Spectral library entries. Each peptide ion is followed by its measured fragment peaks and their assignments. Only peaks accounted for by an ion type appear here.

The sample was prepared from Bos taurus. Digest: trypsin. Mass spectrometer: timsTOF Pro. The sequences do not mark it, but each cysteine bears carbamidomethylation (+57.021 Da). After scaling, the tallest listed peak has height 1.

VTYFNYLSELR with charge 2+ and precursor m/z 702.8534
	346.175 = 0.179 = b3-H2O
	504.278 = 0.379 = y4
	594.290 = 0.116 = y9-NH3++
	617.356 = 0.668 = y5
	780.421 = 0.664 = y6
	894.463 = 1.000 = y7
	1024.507 = 0.114 = y8-NH3
	1041.528 = 0.615 = y8
	1204.594 = 0.140 = y9
	1205.599 = 0.148 = y9 isotope
Est. probability: 99%

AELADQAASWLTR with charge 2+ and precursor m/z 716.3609
	314.170 = 0.562 = b3
	315.128 = 0.118 = int(ADQ)
	387.199 = 0.136 = int(SWL)
	389.246 = 0.217 = y3
	482.221 = 0.133 = b5-H2O
	500.236 = 0.254 = b5
	575.318 = 0.124 = y4
	610.280 = 0.117 = b6-H2O
	616.317 = 0.153 = y11++
	628.285 = 0.203 = b6
	662.354 = 0.727 = y5
	682.290 = 0.133 = b7-NH3
	699.325 = 0.282 = b7
	707.352 = 0.141 = prec-H2O++
	707.836 = 0.127 = prec-NH3++
	733.391 = 1.000 = y6
	770.364 = 0.152 = b8
	804.425 = 0.976 = y7
	932.491 = 0.490 = y8
	1047.515 = 0.873 = y9
	1118.546 = 0.942 = y10
Est. probability: 99%